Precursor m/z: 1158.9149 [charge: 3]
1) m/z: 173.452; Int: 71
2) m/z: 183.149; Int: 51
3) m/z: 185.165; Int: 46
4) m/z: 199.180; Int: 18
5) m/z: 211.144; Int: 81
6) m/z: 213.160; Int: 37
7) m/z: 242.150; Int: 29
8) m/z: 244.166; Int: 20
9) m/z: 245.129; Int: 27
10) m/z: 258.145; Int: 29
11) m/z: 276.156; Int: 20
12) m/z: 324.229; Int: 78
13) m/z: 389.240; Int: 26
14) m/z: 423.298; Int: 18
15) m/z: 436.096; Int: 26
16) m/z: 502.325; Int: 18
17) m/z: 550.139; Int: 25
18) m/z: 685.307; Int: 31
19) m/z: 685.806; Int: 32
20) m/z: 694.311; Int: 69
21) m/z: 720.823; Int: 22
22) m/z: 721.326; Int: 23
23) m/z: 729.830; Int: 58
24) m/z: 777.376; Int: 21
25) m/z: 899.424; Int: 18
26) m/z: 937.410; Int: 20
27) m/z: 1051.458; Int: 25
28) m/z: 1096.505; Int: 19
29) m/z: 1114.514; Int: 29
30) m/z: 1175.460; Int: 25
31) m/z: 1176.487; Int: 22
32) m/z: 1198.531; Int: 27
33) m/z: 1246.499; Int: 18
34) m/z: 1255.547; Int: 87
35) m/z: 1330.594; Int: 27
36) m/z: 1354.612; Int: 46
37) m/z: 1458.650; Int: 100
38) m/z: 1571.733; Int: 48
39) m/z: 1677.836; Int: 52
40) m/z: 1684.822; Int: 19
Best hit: IVFADHTDSQTDGAIILPLLVGFNC(cam)C(cam)DIIEK, 0.99
Formula: C154H244N38O49S2
Error: +0.5 ppm
Intensity explained: 86%
Bond coverage: 18 of 30
Protein match: Cytidylyltransferase (spsF, D5RFG0)
Position in protein: 191-221
Annotation:
internal-LP-CO 183.149
a2 185.165
internal-LP 211.144
b2 213.160
internal-GAI 242.150
y2-H2O 258.145
y2 276.156
internal-ILP 324.229
y3 389.240
internal-PLLV 423.298
internal-C(cam)C(cam)D 436.096
y4 502.325
internal-NC(cam)C(cam)D 550.139
b13-H2O++ 685.307
b13-H2O++ iso1 685.806
b13++ 694.311
b14-H2O++ 720.823
b14-H2O++ iso1 721.326
b14++ 729.830
y6 777.376
b8 899.424
y7 937.410
y8 1051.458
b10-H2O 1096.505
b10 1114.514
y9 1198.531
y10 1255.547
b12 1330.594
y11 1354.612
b14 1458.650
b15 1571.733
y14 1677.836
b16 1684.822

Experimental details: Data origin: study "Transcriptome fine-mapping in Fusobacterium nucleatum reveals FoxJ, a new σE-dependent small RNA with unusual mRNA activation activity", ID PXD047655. The specimen is from Fusobacterium nucleatum subsp. nucleatum ATCC 23726. Sample conditions: strain: ATCC 23726; material: cells; genome: NZ_CP028109.1. Protein cleavage by trypsin. Acquisition: HCD on Orbitrap Fusion.